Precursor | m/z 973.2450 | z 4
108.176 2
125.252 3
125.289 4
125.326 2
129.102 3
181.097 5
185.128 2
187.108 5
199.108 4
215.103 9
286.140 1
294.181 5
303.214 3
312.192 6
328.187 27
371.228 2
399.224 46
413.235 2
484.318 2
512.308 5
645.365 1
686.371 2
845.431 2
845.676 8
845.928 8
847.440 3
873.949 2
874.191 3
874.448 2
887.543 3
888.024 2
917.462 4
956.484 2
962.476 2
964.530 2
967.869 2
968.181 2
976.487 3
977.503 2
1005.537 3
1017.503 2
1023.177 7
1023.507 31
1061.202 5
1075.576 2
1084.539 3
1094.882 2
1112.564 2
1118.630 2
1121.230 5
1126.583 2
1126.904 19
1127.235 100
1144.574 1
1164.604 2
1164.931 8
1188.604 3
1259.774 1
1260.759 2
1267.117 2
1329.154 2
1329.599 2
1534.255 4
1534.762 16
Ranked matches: {"DVLAIPTIPGEKTEAERFPGAEQTYTVEAMVQDRK": 0.90}
PTMs: none | Error: -1.5 ppm | Intensity explained: 38% | Bonds covered: 10 of 34 | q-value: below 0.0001 | Source protein: Proline--tRNA ligase (proS, B2UL92) | Residues: 205-239 | Observed mass: 3888.951 Da | Stretches of unproven order: D1-V2, P6-I8, P9-T26, A29-M30, V31-D33, R34-K35
Peak assignments: 303.21 -> y2 | 645.37 -> y5 | 847.44 -> y7 | 976.49 -> y8 | 1075.58 -> y9 | 1534.26 -> y27^2 | 1023.18 -> y27^3 | 1126.90 -> y30^3 | 1164.60 -> y31^3 | 215.10 -> b2 | 328.19 -> b3 | 399.22 -> b4 | 512.31 -> b5 | 129.10 -> y1-H2O | 187.11 -> a2 | 371.23 -> a4 | 294.18 -> int IPT-H2O | 312.19 -> int IPT | 1164.93 -> y31^3 isotope

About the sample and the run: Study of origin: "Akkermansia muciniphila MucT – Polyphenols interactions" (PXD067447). The specimen is from Akkermansia muciniphila ATCC BAA-835. Recorded for this sample: strain: MucT (ATCC BAA-835); material: cells; medium: basal medium; treatment: vehicle control; time: 21 h. The protease used was trypsin. The spectra come from Orbitrap Exploris 480, and fragmentation was by HCD.